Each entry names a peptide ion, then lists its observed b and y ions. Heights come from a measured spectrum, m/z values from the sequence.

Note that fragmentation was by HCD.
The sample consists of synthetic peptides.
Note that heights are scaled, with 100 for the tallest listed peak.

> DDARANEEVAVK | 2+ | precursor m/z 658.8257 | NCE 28
(147.113 19) y1
(246.181 14) y2
(317.218 9) y3
(416.287 6) y4
(451.186 8) b8++
(500.720 13) b9++
(536.239 8) b10++
(543.799 100) y10++
(601.312 16) y11++
(772.322 4) b7
(859.452 3) y8
(901.365 22) b8
(1000.433 13) b9
(1071.470 33) b10
(1170.539 21) b11

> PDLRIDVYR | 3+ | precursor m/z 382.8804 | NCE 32
(175.119 23) y1
(213.087 5) b2
(241.640 2) b4++
(338.182 7) y2
(355.695 2) b6++
(411.235 7) y6++
(437.251 28) y3
(467.777 100) y7++
(525.291 84) y8++
(552.278 14) y4
(665.362 18) y5
(710.383 2) b6

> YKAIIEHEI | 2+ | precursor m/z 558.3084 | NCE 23
(132.102 9) y1
(261.145 3) y2
(292.166 54) b2
(363.203 12) b3
(398.203 10) y3
(428.240 4) b7++
(476.287 12) b4
(476.777 19) y8++
(492.761 37) b8++
(527.246 14) y4
(589.371 8) b5
(640.330 19) y5
(718.413 4) b6
(753.414 23) y6
(824.451 100) y7
(855.472 10) b7
(952.546 2) y8

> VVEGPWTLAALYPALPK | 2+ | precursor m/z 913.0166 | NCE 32
(147.113 6) y1
(199.144 37) b2
(244.166 97) y2
(328.187 7) b3
(357.250 13) y3
(428.287 4) y4
(482.261 2) b5
(525.340 100) y5
(668.340 6) b6
(688.403 47) y6
(720.916 8) y13++
(749.427 1) y14++
(769.388 4) b7
(801.487 28) y7
(872.524 50) y8
(882.472 4) b8
(943.561 73) y9
(953.509 4) b9
(1024.546 5) b10
(1056.645 42) y10
(1137.630 3) b11
(1157.693 31) y11
(1300.694 2) b12
(1343.772 6) y12
(1440.825 10) y13
(1497.846 7) y14
(1626.889 4) y15

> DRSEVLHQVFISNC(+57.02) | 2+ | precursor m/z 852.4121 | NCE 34
(179.048 27) y1
(272.135 2) b2
(293.091 14) y2
(380.123 11) y3
(419.214 23) b7++
(483.244 100) b8++
(488.210 8) b4
(493.208 3) y4
(532.778 63) b9++
(587.278 9) b5
(606.312 26) b10++
(662.854 4) b11++
(700.362 22) b6
(706.370 2) b12++
(763.392 1) b13++
(837.421 22) b7
(965.480 8) b8
(1004.462 1) y8
(1064.548 6) b9
(1211.617 3) b10
(1324.701 2) b11

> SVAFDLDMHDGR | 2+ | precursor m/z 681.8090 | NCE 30
(175.119 5) y1
(187.108 92) b2
(232.140 55) y2
(258.145 66) b3
(347.167 18) y3
(365.650 3) y6++
(405.213 3) b4
(422.193 20) y7++
(479.706 25) y8++
(484.226 28) y4
(520.240 6) b5
(553.240 48) y9++
(588.759 86) y10++
(615.267 57) y5
(633.324 1) b6
(638.293 6) y11++
(730.294 67) y6
(748.351 7) b7
(843.378 61) y7
(958.405 100) y8
(1105.473 68) y9
(1131.478 6) b10
(1176.510 90) y10

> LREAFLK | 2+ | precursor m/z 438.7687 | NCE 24
(147.113 65) y1
(260.197 15) y2
(270.192 2) b2
(309.174 2) b5++
(382.227 1) y6++
(399.235 3) b3
(407.265 2) y3
(470.272 8) b4
(478.302 3) y4
(607.345 4) y5
(617.341 73) b5
(730.425 100) b6

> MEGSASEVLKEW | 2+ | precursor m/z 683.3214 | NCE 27
(205.097 80) y1
(261.090 63) b2
(318.112 19) b3
(334.140 10) y2
(405.144 8) b4
(462.235 56) y3
(575.319 34) y4
(692.256 8) b7
(791.324 19) b8
(803.430 14) y6
(890.462 45) y7
(904.408 16) b9
(961.499 26) y8
(1048.531 14) y9
(1105.552 100) y10
(1234.595 19) y11

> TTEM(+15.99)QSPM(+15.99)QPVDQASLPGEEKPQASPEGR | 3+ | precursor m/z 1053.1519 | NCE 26
(232.140 7) y2
(458.236 12) y4
(479.181 8) b4
(607.239 10) b5
(616.305 5) y6
(691.339 82) y13++
(694.271 25) b6
(747.881 5) y14++
(791.397 11) y15++
(826.916 8) y16++
(841.416 29) y8
(890.945 12) y17++
(948.458 13) y18++
(1046.519 70) y20++
(1066.418 10) b9
(1110.548 7) y21++
(1184.066 5) y22++
(1232.592 100) y23++
(1276.108 31) y24++
(1340.138 7) y25++
(1381.671 37) y13

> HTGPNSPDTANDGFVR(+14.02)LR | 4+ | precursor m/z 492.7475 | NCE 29
(175.119 7) y1
(197.098 1) b4++
(239.114 17) b2
(254.119 4) b5++
(288.203 2) y2
(296.135 19) b3
(297.635 6) b6++
(381.243 62) y6++
(393.188 5) b4
(438.756 8) y7++
(458.909 57) y12+++
(487.920 3) y13+++
(495.778 30) y8++
(507.231 56) b5
(531.296 40) y9++
(581.820 100) y10++
(594.263 29) b6
(639.333 91) y11++
(687.860 85) y12++
(731.376 3) y13++
(761.478 10) y6
(806.343 2) b8

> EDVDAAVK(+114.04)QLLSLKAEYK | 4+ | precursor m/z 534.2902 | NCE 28
(147.113 7) y1
(245.077 11) b2
(310.176 37) y2
(319.679 2) y5++
(376.221 3) y6++
(419.737 19) y7++
(439.219 2) y3
(476.279 43) y8++
(478.949 100) y11+++
(510.256 10) y4
(511.971 72) y12+++
(530.209 2) b5
(532.821 50) y9++
(535.651 65) y13+++
(559.330 61) y14+++
(596.850 72) y10++
(597.672 90) y15+++
(601.246 8) b6
(630.695 25) y16+++
(638.351 10) y5
(669.037 8) y17+++
(717.919 54) y11++
(751.435 6) y6
(767.454 30) y12++
(802.972 21) y13++
(838.467 28) y7
(896.004 12) y15++
(951.551 8) y8

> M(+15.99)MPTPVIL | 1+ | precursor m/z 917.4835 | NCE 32
(245.186 35) y2
(279.083 51) b2
(376.136 14) b3
(441.307 100) y4
(477.184 35) b4
(542.355 7) y5
(574.236 2) b5
(639.408 41) y6
(673.305 22) b6
(770.448 3) y7
(786.389 12) b7